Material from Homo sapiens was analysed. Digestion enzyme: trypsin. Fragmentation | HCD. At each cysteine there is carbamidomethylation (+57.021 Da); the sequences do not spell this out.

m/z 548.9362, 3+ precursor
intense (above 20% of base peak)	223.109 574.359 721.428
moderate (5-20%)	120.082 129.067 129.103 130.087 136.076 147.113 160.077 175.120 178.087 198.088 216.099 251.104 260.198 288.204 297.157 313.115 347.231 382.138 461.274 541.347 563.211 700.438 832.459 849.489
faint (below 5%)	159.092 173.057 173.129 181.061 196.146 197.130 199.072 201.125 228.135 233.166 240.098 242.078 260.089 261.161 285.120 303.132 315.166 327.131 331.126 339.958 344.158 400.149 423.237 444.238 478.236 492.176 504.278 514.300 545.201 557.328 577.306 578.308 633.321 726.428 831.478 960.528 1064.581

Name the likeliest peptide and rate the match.
SYSDGASQQFLNSIK (prob. 0.99)

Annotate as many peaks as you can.
y1 at 147.113 | y2 at 260.198 | y3 at 347.231 | y4 at 461.274 | y5 at 574.359 | y6 at 721.428 | y7 at 849.489 | y9 at 1064.581 | b2 at 251.104 | y1-H2O at 129.103 | y1-NH3 at 130.087 | y5-NH3 at 557.328 | y7-H2O at 831.478 | y7-NH3 at 832.459 | y8-NH3 at 960.528 | b5-H2O at 492.176 | b6-H2O at 563.211 | a2 at 223.109 | int. GA at 129.067 | int. DG at 173.057 | int. SI-CO at 173.129 | int. SQ-H2O at 198.088 | int. SI at 201.125 | int. SQ at 216.099 | int. LN at 228.135 | int. FL-CO at 233.166 | int. SDG-H2O at 242.078 | int. SDG at 260.089 | int. FL at 261.161 | int. LNS-H2O at 297.157 | int. LNS at 315.166 | int. SDGA at 331.126 | int. SQQ at 344.158 | F immonium at 120.082 | Y immonium at 136.076

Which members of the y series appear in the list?
y1, y2, y3, y4, y5, y6, y7 and y9.